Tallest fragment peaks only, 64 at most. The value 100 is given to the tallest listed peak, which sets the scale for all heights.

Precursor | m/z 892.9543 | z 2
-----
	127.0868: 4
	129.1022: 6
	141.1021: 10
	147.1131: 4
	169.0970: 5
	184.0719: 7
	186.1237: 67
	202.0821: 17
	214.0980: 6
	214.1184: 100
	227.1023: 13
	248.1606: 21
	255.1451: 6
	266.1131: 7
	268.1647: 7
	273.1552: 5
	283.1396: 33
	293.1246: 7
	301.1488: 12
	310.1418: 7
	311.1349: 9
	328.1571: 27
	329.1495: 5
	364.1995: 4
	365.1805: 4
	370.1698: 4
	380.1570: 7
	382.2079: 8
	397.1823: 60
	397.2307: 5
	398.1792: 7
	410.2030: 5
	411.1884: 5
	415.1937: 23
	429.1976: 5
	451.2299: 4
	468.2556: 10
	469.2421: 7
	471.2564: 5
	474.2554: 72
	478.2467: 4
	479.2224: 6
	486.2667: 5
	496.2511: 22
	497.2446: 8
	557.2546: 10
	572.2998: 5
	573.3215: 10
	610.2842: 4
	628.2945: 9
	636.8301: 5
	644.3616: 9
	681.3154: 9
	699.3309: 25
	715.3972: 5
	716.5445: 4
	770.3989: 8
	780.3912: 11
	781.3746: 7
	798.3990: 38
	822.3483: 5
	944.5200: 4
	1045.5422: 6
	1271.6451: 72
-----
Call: NVNSVPETTQAAVPETK
Confidence: 0.99
Calculated mass: 1783.8952 Da | Matched intensity: 69% | Bond coverage: 11 of 16 | Protein: Double-stranded RNA-specific adenosine deaminase (PAL_GLEAN10005451, L5JUV0) | Stretches of unproven order: N1-V2, P6-E7, T8-Q10, P14-E15
Fragment matches: 214.1184 -> b2, 1271.6451 -> y12, 474.2554 -> y4, 186.1237 -> a2, 397.1823 -> b4-H2O, 283.1396 -> int. VNS-H2O, 328.1571 -> b3, 415.1937 -> b4, 496.2511 -> b5-H2O, 248.1606 -> y2, 202.0821 -> int. NS, 227.1023 -> int. PE, 301.1488 -> int. VNS, 573.3215 -> y5, 557.2546 -> int. PETTQ, 628.2945 -> int. PETTQA, 311.1349 -> b3-NH3, 644.3616 -> y6, 184.0719 -> int. NS-H2O, 268.1647 -> int. AVP, 1045.5422 -> y10, 129.1022 -> y1-H2O, 429.1976 -> int. PETT, 715.3972 -> y7, 147.1131 -> y1

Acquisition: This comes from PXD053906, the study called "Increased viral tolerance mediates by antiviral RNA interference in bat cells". Sampled organism(s): Pteropus alecto. Sample conditions: strain: PaKi (bat kidney cell line); material: cell lysate immunoprecipitate; treatment: Sindbis virus (SINV-GFP) infection; dose: MOI 0.5; time: 24 h post infection; extract: J2 anti-dsRNA antibody pull-down. enzyme=trypsin. The instrument in this experiment was Q Exactive HF; ions were fragmented by HCD.